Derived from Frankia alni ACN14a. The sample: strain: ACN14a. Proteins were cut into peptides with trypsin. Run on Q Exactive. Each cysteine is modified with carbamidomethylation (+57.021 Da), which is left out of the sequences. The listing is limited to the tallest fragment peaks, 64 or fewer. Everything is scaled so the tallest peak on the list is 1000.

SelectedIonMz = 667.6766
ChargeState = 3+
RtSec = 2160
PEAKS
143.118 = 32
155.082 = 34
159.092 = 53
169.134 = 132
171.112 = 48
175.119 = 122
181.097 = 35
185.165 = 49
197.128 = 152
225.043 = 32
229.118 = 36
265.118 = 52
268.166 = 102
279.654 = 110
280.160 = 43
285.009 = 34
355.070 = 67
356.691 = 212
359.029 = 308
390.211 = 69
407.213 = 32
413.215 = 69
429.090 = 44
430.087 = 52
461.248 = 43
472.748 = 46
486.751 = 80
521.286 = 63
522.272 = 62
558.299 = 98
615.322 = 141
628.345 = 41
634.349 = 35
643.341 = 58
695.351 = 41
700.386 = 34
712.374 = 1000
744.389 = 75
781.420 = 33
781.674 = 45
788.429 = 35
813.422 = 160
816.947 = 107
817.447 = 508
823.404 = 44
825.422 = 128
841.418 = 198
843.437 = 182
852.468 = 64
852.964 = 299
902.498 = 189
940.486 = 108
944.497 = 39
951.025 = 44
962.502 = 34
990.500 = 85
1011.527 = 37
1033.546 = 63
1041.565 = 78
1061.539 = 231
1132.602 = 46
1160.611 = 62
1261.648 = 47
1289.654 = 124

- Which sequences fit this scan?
  GRAETLGGTFAVEPGPAGGTR 99%

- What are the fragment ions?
  int LG-CO	143.12
int PG	155.08
int LG	171.11
y1	175.12
int VE	229.12
y6++	279.65
y8++	356.69
y4	390.21
b9-H2O++	413.22
y5	461.25
b10-H2O++	486.75
b11-H2O++	522.27
y6	558.30
y7	615.32
b6	628.35
y8-NH3	695.35
y8	712.37
y9-H2O	823.40
b9-H2O	825.42
y9	841.42
b9	843.44
y10	940.49
a10	962.50
b10	990.50
y11	1011.53
a11	1033.55
b11	1061.54
b12	1160.61
a13	1261.65
b13	1289.65

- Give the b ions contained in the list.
  b6, b9, b10, b11, b12 and b13.

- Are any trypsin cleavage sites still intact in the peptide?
  After R2; 1 in total.

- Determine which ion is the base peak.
  Ion: y8. m/z: 712.374. Corresponds to the last 8 residues (PGPAGGTR), charge 1+.

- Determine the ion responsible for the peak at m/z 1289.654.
  m/z 1289.654: b13, the first 13 residues (GRAETLGGTFAVE), charge 1+.